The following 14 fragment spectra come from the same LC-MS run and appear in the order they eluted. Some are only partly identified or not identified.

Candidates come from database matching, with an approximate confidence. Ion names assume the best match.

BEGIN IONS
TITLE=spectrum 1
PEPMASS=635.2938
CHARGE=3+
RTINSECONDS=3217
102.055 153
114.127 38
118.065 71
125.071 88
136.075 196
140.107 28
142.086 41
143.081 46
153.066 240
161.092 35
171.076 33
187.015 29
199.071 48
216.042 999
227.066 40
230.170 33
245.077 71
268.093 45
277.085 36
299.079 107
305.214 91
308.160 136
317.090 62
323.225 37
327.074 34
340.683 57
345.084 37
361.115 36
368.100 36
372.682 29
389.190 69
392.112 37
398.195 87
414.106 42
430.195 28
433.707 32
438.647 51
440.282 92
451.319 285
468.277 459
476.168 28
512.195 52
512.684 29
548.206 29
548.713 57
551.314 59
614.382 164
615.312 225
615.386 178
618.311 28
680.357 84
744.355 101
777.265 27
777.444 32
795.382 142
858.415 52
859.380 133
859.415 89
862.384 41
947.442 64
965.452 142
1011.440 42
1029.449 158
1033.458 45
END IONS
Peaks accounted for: {"102.055": "E immonium", "136.075": "Y immonium", "305.214": "intact tag", "392.112": "int. M[Oxidation]ED", "440.282": "a1", "451.319": "y1", "468.277": "b1", "551.314": "b2-64", "614.382": "y2", "615.312": "b2", "680.357": "b3-64", "744.355": "b3", "777.444": "y3", "795.382": "b4-64", "859.380": "b4", "1029.449": "b6-98"}
Assignment: [TMTpro]-YM[Oxidation]EDST[Phospho]YYK[TMTpro] [uncertain]; alternatively [TMTpro]-YM[Oxidation]EDS[Phospho]TYYK[TMTpro] [outside chance]; alternatively [TMTpro]-YM[Oxidation]EDSTY[Phospho]YK[TMTpro] [outside chance]
The fragments leave the site open.

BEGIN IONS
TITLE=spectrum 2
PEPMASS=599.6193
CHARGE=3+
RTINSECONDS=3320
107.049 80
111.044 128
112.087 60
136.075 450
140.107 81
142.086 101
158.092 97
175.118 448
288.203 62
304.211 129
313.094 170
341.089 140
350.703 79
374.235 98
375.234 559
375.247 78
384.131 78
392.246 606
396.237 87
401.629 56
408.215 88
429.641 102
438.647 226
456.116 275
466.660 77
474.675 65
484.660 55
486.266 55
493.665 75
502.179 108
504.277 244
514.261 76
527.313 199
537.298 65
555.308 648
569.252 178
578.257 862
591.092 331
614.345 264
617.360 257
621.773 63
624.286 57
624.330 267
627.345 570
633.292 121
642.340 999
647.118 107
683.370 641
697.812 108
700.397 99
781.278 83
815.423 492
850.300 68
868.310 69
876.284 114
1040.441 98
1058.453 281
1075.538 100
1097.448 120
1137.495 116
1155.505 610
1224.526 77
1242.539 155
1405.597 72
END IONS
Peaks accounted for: none
Assignment: no reliable match

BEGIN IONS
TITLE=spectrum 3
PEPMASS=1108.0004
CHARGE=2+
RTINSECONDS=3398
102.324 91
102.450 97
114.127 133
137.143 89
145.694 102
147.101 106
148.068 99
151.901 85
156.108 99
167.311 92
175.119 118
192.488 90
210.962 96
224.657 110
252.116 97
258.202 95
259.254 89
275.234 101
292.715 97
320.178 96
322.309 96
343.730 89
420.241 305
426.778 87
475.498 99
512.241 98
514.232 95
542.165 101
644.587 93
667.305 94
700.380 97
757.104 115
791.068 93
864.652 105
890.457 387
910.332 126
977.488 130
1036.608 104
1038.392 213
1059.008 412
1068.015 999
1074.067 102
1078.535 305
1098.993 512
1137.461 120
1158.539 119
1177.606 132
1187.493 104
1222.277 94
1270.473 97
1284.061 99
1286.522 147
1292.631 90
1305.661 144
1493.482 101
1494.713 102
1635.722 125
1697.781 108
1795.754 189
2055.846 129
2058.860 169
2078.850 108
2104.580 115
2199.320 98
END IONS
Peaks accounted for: {"175.119": "y1", "420.241": "b1", "667.305": "b3", "890.457": "y8", "910.332": "b4", "977.488": "y9", "1038.392": "b6", "1059.008": "prec-98^2", "1078.535": "y10", "1098.993": "prec-18^2", "1137.461": "b7", "1177.606": "y11", "1305.661": "y13", "1635.722": "y15", "1795.754": "y16"}
Assignment: [TMTpro]-DC[Carbamidomethyl]SY[Phospho]GAVTSPTSTLESR [secure]

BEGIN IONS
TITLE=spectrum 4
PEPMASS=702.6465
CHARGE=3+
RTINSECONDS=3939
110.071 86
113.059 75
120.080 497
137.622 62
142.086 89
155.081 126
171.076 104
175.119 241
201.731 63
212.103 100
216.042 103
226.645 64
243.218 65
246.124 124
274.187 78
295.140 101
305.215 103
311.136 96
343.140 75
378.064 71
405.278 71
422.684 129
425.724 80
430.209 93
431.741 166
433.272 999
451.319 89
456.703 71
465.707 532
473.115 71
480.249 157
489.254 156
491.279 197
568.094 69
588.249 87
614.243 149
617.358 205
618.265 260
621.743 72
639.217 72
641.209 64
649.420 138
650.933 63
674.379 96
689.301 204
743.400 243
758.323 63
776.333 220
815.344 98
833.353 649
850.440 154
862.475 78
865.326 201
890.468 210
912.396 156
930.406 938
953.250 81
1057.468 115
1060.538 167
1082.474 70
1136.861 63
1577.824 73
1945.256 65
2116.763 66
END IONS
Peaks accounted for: {"120.080": "F immonium", "155.081": "int. PG", "175.119": "y1", "216.042": "Y(ph) immonium", "274.187": "y2", "305.215": "intact tag", "405.278": "a1", "433.272": "b1", "456.703": "y8-18^2", "465.707": "y8^2", "617.358": "b3", "618.265": "y4", "674.379": "b4", "689.301": "y5", "743.400": "b5-98", "758.323": "y6-18", "776.333": "y6", "815.344": "y7-18", "833.353": "y7", "890.468": "b6-98", "912.396": "y8-18", "930.406": "y8", "1057.468": "b7-18"}
Assignment: [TMTpro]-QPSGS[Phospho]FSTPGSATY[Phospho]VR [probable]; alternatively [TMTpro]-QPSGSFS[Phospho]TPGSATY[Phospho]VR [outside chance]
The fragments leave the site open.

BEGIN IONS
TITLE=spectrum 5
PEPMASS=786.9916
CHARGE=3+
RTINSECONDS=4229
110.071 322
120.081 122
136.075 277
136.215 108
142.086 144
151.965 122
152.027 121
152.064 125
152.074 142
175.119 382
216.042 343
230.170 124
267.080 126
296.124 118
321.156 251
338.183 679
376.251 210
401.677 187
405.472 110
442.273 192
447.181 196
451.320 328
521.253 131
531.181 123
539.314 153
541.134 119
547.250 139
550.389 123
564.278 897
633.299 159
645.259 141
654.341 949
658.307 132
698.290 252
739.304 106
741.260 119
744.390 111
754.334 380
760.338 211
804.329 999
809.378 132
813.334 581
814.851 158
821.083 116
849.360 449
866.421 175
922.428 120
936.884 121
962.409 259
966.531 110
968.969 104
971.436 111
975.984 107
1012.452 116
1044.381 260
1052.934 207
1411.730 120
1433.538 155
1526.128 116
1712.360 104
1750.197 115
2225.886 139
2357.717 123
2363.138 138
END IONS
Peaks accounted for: {"136.075": "Y immonium", "175.119": "y1", "216.042": "Y(ph) immonium", "321.156": "y2-17", "338.183": "y2", "376.251": "b1", "539.314": "b2", "547.250": "y4-17", "564.278": "y4", "633.299": "y5-98", "654.341": "b3", "698.290": "y10-98^2", "741.260": "int. PDY[Phospho]ER", "754.334": "prec-98^3", "804.329": "y12-98^2", "814.851": "b10^2", "849.360": "b11-98^2", "866.421": "b5", "962.409": "b13-98^2"}
Assignment: [TMTpro]-AYDPDY[Phospho]ERAYS[Phospho]PEYR [uncertain]; alternatively [TMTpro]-AYDPDYERAY[Phospho]S[Phospho]PEYR [uncertain]
The fragments leave the site open.

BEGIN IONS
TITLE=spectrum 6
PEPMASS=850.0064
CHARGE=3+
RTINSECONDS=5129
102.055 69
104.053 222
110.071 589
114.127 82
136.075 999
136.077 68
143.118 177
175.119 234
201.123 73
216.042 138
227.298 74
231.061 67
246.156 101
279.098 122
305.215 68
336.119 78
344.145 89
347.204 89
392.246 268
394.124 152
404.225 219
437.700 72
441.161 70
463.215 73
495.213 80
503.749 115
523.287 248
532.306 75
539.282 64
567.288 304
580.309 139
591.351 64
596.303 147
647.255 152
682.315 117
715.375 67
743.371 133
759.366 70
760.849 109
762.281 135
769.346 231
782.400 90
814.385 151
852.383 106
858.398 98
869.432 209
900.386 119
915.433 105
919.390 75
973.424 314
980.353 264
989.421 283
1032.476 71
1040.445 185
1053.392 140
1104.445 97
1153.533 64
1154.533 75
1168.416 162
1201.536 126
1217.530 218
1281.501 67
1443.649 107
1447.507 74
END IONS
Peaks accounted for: {"104.053": "M immonium", "136.075": "Y immonium", "175.119": "y1", "216.042": "Y(ph) immonium", "246.156": "y2", "305.215": "intact tag", "336.119": "int. GYD", "344.145": "int. DDL", "347.204": "y3", "392.246": "b1", "394.124": "int. YDD", "404.225": "y4", "532.306": "b3-64", "539.282": "b2", "567.288": "y5", "596.303": "b3", "682.315": "y6", "759.366": "b4", "769.346": "y7", "900.386": "y8", "989.421": "b6", "1153.533": "b8-64", "1154.533": "b8-64 iso1", "1217.530": "b8"}
Assignment: [TMTpro]-SM[Oxidation]GYDDLDY[Phospho]GMMSDYGTAR [uncertain]; alternatively [TMTpro]-SM[Oxidation]GYDDLDYGMMSDY[Phospho]GTAR [outside chance]
The fragments leave the site open.

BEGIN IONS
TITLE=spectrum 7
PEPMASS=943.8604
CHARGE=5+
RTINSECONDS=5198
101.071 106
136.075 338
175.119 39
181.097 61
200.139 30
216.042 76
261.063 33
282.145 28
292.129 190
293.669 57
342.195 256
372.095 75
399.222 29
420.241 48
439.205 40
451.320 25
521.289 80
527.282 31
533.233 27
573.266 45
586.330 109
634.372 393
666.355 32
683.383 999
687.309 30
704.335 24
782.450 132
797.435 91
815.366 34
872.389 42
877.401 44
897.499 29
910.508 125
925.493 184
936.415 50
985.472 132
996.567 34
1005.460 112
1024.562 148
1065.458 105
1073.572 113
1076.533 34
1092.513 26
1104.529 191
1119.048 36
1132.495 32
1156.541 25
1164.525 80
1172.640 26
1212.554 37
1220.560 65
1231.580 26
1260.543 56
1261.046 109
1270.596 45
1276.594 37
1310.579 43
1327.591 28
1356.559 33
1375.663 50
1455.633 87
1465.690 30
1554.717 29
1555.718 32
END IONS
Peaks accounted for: {"101.071": "Q immonium", "136.075": "Y immonium", "175.119": "y1", "216.042": "Y(ph) immonium", "282.145": "int. PPS", "292.129": "int. YQ", "293.669": "y5^2", "342.195": "y6^2", "372.095": "int. Y[Phospho]Q", "420.241": "b1", "521.289": "b2", "586.330": "y5", "634.372": "b3", "666.355": "y6-17", "683.383": "y6", "782.450": "y7", "797.435": "b4", "897.499": "a5", "910.508": "y8", "925.493": "b5", "996.567": "a6", "1024.562": "b6", "1073.572": "y9", "1119.048": "y20^2", "1172.640": "y10"}
Assignment: [TMTpro]-DTIYQVPPSY[Phospho]QNQGIYQVPTGHGTQEQEVYQVPPSVQR [outside chance]; alternatively [TMTpro]-DTIYQVPPSYQNQGIY[Phospho]QVPTGHGTQEQEVYQVPPSVQR [outside chance]; alternatively [TMTpro]-DTIY[Phospho]QVPPSYQNQGIYQVPTGHGTQEQEVYQVPPSVQR [outside chance]; alternatively [TMTpro]-DTIYQVPPS[Phospho]YQNQGIYQVPTGHGTQEQEVYQVPPSVQR [outside chance]
The fragments leave the site open.

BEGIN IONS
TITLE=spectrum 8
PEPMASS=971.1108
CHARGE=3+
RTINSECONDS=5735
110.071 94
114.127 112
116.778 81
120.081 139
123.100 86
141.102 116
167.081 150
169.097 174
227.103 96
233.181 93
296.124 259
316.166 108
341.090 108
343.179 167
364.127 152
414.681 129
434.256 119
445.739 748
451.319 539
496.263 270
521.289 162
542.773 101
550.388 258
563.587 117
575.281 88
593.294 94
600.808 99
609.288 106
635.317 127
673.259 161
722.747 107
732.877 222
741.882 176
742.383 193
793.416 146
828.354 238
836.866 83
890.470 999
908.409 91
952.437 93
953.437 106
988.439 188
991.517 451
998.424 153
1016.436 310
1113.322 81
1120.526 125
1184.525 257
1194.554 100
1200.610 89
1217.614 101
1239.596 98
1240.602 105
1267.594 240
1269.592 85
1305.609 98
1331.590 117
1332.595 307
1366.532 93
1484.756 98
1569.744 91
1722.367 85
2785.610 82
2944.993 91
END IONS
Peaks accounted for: {"120.081": "F immonium", "141.102": "int. PA-28", "169.097": "int. PA", "227.103": "int. PE", "316.166": "int. PAF", "341.090": "int. PY[Phospho]", "364.127": "int. PVS[Phospho]", "434.256": "b1", "445.739": "y4^2", "451.319": "y1", "496.263": "y5^2", "521.289": "b2", "550.388": "y2", "741.882": "y10-98^2", "742.383": "y10-98^2 iso1", "793.416": "y3", "828.354": "b4", "890.470": "y4", "952.437": "b6-64", "953.437": "b6-64 iso1", "988.439": "a6", "991.517": "y5", "998.424": "b6-18", "1016.436": "b6", "1120.526": "b8-64", "1184.525": "b8", "1217.614": "y7", "1267.594": "b9-64", "1331.590": "b9"}
Assignment: [TMTpro]-ESM[Oxidation]C[Carbamidomethyl]STPAFPVS[Phospho]PETPY[Phospho]VK[TMTpro] [secure]

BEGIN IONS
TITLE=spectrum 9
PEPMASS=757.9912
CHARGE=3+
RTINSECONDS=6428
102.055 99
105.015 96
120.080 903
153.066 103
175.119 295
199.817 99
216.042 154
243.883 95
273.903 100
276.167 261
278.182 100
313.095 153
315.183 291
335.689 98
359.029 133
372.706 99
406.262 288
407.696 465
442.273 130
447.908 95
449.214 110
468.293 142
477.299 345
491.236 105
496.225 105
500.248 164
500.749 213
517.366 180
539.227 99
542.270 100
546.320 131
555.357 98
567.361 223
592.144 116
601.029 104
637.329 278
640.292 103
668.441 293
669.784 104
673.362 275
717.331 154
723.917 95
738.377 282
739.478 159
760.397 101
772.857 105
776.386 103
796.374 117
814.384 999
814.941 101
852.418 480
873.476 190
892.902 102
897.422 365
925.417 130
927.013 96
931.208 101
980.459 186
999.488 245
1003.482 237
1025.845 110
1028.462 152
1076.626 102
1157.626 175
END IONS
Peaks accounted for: {"120.080": "F immonium", "175.119": "y1", "216.042": "Y(ph) immonium", "276.167": "y2", "406.262": "b1", "407.696": "y6^2", "449.214": "y7-98^2", "477.299": "b2", "539.227": "int. PY[Phospho]VV", "637.329": "b3", "717.331": "y5", "738.377": "b4", "796.374": "y6-18", "814.384": "y6", "852.418": "b5", "897.422": "y7-98", "999.488": "b6", "1028.462": "y8-98"}
Assignment: [TMTpro]-TAC[Carbamidomethyl]TNFM[Oxidation]MT[Phospho]PY[Phospho]VVTR [probable]

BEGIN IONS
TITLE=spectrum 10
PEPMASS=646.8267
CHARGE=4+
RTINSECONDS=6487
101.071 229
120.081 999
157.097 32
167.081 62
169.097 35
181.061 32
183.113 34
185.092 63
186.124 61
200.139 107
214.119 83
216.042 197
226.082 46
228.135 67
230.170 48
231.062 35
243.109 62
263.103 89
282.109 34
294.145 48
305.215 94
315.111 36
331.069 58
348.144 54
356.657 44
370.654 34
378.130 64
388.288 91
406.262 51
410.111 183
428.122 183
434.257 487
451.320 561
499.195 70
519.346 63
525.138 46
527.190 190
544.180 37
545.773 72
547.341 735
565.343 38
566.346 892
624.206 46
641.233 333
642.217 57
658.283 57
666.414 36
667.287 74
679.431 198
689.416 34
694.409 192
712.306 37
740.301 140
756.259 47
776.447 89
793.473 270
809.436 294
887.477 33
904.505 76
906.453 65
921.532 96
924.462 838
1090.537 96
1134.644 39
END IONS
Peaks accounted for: {"101.071": "Q immonium", "120.081": "F immonium", "186.124": "int. VN-28", "200.139": "int. VQ-28", "214.119": "int. VN", "228.135": "int. VQ", "231.062": "int. DD", "243.109": "int. QN", "263.103": "int. FD", "305.215": "intact tag", "331.069": "int. S[Phospho]Y", "378.130": "int. FDD", "406.262": "a1", "410.111": "int. PS[Phospho]Y-18", "428.122": "int. PS[Phospho]Y", "434.257": "b1", "451.320": "y1", "519.346": "a2", "527.190": "int. PS[Phospho]YV", "544.180": "int. S[Phospho]YVN", "547.341": "b2", "566.346": "y2", "641.233": "int. PS[Phospho]YVN", "666.414": "a3", "679.431": "y3", "694.409": "b3", "740.301": "int. PS[Phospho]YVNV", "776.447": "y4-17", "793.473": "y4", "809.436": "b4", "904.505": "y5-17", "906.453": "b5-18", "921.532": "y5", "924.462": "b5", "1090.537": "b7-98", "1134.644": "y7"}
Assignment: [TMTpro]-ELFDDPS[Phospho]YVNVQNLDK[TMTpro] [favoured]; alternatively [TMTpro]-ELFDDPSY[Phospho]VNVQNLDK[TMTpro] [outside chance]
The fragments leave the site open.

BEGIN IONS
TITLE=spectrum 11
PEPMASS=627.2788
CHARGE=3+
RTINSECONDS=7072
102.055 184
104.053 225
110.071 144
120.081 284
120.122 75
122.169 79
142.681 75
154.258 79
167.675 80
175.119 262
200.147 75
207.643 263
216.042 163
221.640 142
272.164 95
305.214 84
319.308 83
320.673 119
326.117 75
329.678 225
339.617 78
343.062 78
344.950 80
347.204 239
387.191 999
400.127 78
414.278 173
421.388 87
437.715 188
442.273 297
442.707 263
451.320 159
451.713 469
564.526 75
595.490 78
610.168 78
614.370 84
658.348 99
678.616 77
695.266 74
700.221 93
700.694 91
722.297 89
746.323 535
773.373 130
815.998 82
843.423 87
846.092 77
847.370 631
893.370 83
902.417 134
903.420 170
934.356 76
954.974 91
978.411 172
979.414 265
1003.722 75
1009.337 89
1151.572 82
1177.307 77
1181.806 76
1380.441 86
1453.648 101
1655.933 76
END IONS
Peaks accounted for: {"102.055": "E immonium", "104.053": "M immonium", "110.071": "H immonium", "175.119": "y1", "216.042": "Y(ph) immonium", "221.640": "b1^2", "272.164": "b2^2", "305.214": "intact tag", "320.673": "b3-18^2", "329.678": "b3^2", "347.204": "y3", "387.191": "b4^2", "400.127": "int. GY[Phospho]V", "414.278": "a1", "442.273": "b1", "442.707": "b5-18^2", "451.713": "b5^2", "658.348": "b3", "746.323": "y6", "773.373": "b4", "847.370": "y7", "902.417": "b5", "978.411": "y8"}
Assignment: [TMTpro]-HTDDEMTGY[Phospho]VATR [secure]

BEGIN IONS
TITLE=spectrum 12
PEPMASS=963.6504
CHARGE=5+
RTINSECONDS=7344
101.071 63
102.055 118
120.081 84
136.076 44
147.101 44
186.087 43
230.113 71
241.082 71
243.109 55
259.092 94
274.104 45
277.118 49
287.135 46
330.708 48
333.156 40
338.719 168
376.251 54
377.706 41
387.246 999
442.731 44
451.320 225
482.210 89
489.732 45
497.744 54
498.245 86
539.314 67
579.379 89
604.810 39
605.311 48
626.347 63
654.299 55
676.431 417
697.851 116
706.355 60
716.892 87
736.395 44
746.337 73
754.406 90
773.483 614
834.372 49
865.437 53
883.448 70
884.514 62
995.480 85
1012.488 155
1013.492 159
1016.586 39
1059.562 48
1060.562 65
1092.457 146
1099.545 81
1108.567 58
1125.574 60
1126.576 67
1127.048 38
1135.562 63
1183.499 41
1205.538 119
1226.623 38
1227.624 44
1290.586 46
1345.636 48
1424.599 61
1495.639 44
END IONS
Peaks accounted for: {"101.071": "Q immonium", "102.055": "E immonium", "120.081": "F immonium", "136.076": "Y immonium", "186.087": "int. QG", "230.113": "int. TQ", "241.082": "int. EE-18", "243.109": "int. QN", "259.092": "int. EE", "274.104": "int. TGD", "277.118": "int. FE", "287.135": "int. TQG", "333.156": "int. QGF", "338.719": "y3^2", "376.251": "b1", "387.246": "y4^2", "451.320": "y1", "539.314": "b2", "579.379": "y2", "626.347": "b3", "676.431": "y3", "736.395": "b4-18", "754.406": "b4", "773.483": "y4", "865.437": "b5-18", "883.448": "b5", "884.514": "y5-17", "1012.488": "b6", "1013.492": "b6 iso1", "1125.574": "b7", "1126.576": "b7 iso1", "1226.623": "b8", "1227.624": "b8 iso1"}
Assignment: [TMTpro]-AYSQEEITQGFEETGDTLY[Phospho]APY[Phospho]STHFQLQNQPPQK[TMTpro] [outside chance]; alternatively [TMTpro]-AYSQEEITQGFEETGDTLYAPY[Phospho]ST[Phospho]HFQLQNQPPQK[TMTpro] [outside chance]; alternatively [TMTpro]-AYSQEEITQGFEETGDTLY[Phospho]APYST[Phospho]HFQLQNQPPQK[TMTpro] [outside chance]; alternatively [TMTpro]-AYSQEEITQGFEETGDT[Phospho]LYAPY[Phospho]STHFQLQNQPPQK[TMTpro] [outside chance]
The fragments leave the site open.

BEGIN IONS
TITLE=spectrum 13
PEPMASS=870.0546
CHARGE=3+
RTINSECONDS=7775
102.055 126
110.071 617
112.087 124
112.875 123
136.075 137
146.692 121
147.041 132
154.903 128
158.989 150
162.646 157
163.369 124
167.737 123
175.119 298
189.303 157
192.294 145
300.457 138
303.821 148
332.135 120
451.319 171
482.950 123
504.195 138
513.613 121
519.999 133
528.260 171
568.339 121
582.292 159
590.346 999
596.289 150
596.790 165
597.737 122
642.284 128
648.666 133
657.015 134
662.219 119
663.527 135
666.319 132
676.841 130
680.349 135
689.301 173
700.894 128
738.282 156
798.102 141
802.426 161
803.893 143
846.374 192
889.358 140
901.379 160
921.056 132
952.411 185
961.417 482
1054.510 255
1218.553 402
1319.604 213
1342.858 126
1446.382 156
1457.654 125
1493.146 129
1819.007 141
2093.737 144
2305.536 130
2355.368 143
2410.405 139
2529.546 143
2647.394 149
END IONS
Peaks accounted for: {"102.055": "E immonium", "110.071": "H immonium", "112.087": "R-17 immonium", "136.075": "Y immonium", "175.119": "y1", "590.346": "b3", "596.289": "b8^2", "596.790": "b8^2 iso1", "666.319": "b10-18^2", "689.301": "y5", "802.426": "b5", "901.379": "y7-98", "1054.510": "b7", "1218.553": "y10-98", "1319.604": "y11-98"}
Assignment: [TMTpro]-VADPDHDHTGFLT[Phospho]EY[Phospho]VATR [favoured]; alternatively [TMTpro]-VADPDHDHTGFLTEY[Phospho]VAT[Phospho]R [outside chance]
The fragments leave the site open.

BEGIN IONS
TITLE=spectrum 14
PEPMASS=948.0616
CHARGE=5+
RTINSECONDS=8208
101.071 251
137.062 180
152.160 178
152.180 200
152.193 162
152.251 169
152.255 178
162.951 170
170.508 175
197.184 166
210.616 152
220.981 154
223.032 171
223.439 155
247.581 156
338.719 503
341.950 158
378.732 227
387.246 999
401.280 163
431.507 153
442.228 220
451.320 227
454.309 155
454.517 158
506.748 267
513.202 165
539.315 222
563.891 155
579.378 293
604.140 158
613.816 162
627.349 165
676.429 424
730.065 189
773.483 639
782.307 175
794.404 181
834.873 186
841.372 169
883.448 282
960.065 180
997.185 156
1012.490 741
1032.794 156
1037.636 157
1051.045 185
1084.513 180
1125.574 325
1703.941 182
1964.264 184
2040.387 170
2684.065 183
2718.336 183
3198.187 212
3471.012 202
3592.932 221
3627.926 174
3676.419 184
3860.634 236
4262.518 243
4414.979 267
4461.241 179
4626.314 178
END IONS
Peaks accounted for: {"101.071": "Q immonium", "338.719": "y3^2", "378.732": "y4-17^2", "387.246": "y4^2", "451.320": "y1", "579.378": "y2", "676.429": "y3", "773.483": "y4"}
Assignment: [TMTpro]-FLSTY[Phospho]DGAETLC[Carbamidomethyl]LEDIYTENVLEVWADVGM[Oxidation]AGPPQK[TMTpro] [uncertain]; alternatively [TMTpro]-FLSTYDGAETLC[Carbamidomethyl]LEDIY[Phospho]TENVLEVWADVGM[Oxidation]AGPPQK[TMTpro] [outside chance]
The fragments leave the site open.

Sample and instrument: Sample species: Homo sapiens. Tryptic peptides TMT-labelled and pooled; phosphotyrosine immunoprecipitation (4G10, PT66) then Fe-NTA cleanup; C18 capillary nanoLC, DDA on Orbitrap Exploris 480; crude total peptides run on Q Exactive Plus for channel normalisation. Protein cleavage by trypsin. Note that the data were acquired on Orbitrap Exploris 480 with HCD fragmentation.